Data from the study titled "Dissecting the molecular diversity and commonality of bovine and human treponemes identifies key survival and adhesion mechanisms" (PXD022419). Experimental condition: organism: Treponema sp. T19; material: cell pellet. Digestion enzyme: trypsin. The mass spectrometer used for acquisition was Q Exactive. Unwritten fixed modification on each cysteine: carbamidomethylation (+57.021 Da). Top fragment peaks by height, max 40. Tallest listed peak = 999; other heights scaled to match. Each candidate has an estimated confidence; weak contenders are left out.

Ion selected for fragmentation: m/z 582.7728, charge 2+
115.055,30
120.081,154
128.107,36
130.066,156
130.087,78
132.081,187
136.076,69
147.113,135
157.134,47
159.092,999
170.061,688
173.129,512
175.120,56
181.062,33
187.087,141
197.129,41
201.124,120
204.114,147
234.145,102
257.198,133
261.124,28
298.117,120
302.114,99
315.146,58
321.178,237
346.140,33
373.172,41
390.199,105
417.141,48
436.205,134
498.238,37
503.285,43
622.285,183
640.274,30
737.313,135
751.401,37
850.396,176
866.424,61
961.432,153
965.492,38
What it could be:
1) WQLDWDSSK, confident, 99%
Calculated mass: 1163.5247 Da
Intensity explained: 47%
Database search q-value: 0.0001
Identified fragments: 130.087 [y1-NH3], 147.113 [y1], 159.092 [immonium W], 234.145 [y2], 298.117 [b2-NH3], 302.114 [internal-DW], 315.146 [b2], 321.178 [y3], 417.141 [internal-DWD], 436.205 [y4], 622.285 [y5], 737.313 [y6], 850.396 [y7], 961.432 [y8-NH3]
Probable second peptide in the scan: SIVDTFINEK (2+, m/z 583.31): 201.124 [b2], 390.199 [y3], 503.285 [y4], 751.401 [y6], 866.424 [y7], 965.492 [y8]